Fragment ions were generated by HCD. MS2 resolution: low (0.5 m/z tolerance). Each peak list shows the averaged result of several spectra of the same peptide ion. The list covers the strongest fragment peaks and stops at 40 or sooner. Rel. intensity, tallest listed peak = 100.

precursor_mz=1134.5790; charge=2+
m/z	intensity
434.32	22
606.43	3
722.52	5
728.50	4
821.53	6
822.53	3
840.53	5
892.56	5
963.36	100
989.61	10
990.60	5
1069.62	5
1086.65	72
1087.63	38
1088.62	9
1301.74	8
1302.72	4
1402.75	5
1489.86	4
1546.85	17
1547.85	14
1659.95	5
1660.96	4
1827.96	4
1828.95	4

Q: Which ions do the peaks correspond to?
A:
* 434.32 = y4
* 892.56 = y8
* 989.61 = y9
* 1086.65 = y10
* 1301.74 = y12
* 1402.75 = y13
* 1489.86 = y14
* 1546.85 = y15
* 1659.95 = y16
* 1827.96 = y18
* 963.36 = y19²⁺
* 722.52 = b7
* 1069.62 = y10-NH3
* 821.53 = y16-H2O²⁺
* 990.60 = y9+i
* 1087.63 = y10+i
* 1302.72 = y12+i
* 1547.85 = y15+i
* 1660.96 = y16+i
* 1828.95 = y18+i

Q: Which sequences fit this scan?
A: ETLPPALGSTSQPPPVFDGTTR (0.99)

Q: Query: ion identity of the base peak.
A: You are looking at y19²⁺ at m/z 963.36, which corresponds to the last 19 residues (PPALGSTSQPPPVFDGTTR), charge 2+.